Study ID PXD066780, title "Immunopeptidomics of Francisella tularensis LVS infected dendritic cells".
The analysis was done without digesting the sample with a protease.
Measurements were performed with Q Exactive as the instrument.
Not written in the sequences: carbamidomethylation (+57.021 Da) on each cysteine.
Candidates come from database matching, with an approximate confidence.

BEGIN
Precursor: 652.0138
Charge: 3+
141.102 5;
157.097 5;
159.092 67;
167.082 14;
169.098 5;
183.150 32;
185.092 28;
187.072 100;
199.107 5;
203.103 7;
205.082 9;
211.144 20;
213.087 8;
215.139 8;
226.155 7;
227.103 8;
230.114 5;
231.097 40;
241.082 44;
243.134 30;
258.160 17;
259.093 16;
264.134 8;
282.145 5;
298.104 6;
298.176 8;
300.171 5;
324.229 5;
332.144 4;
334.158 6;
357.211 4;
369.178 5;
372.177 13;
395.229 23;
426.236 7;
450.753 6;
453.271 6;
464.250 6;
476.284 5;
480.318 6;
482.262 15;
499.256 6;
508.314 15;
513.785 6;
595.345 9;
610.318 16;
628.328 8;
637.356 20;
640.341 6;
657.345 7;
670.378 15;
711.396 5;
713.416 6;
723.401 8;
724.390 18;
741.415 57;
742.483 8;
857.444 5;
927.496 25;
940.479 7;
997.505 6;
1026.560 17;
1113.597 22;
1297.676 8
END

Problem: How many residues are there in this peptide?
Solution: Residues: 18.

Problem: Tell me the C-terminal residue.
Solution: Glycine (G)

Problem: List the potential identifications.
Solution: APKETTIWVSPSPILEEG (confident, 99%)

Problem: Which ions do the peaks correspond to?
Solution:
| m/z | ion |
|---|---|
| 205.082 | y2 +EG |
| 657.345 | y6 |
| 169.098 | b2 +AP |
| 426.236 | b4 +KE |
| 628.328 | b6 +TT |
| 741.415 | b7 +I |
| 927.496 | b8 +W |
| 464.250 | b8++ |
| 1026.560 | b9 +V |
| 513.785 | b9++ |
| 1113.597 | b10 +S |
| 1297.676 | b12 +PS |
| 187.072 | y2-H2O |
| 610.318 | b6-H2O |
| 723.401 | b7-H2O |
| 724.390 | b7-NH3 |
| 640.341 | b12-H2O++ |
| 141.102 | a2 |
| 713.416 | a7 |
| 157.097 | int. SP-CO |
| 167.082 | int. SP-H2O |
| 183.150 | int. PI-CO |
| 185.092 | int. SP |
| 203.103 | int. TT |
| 211.144 | int. PI |
| 213.087 | int. ET-H2O |
| 215.139 | int. TI |
| 226.155 | int. PK |
| 231.097 | int. ET |
| 241.082 | int. EE-H2O |
| 243.134 | int. LE |
| 259.093 | int. EE |
| 264.134 | int. PSP-H2O |
| 282.145 | int. PSP |
| 298.176 | int. SPI |
| 300.171 | int. IW |
| 324.229 | int. PIL |
| 332.144 | int. ETT |
| 369.178 | int. SPSP |
| 372.177 | int. LEE |
| 395.229 | int. PSPI |
| 453.271 | int. PILE |
| 508.314 | int. PSPIL |
| 637.356 | int. PSPILE |
| 670.378 | int. PKETTI |
| 159.092 | imm. W |

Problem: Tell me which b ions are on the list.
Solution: b2, b4, b6, b7, b8, b9, b10 and b12.

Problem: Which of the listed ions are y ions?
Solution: y2 and y6.

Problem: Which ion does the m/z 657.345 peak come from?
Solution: Peak at m/z 657.345, assigned y6: the last 6 residues (PILEEG), charge 1+.

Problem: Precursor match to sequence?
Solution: Computed m/z 652.0104, giving +5.1 ppm error.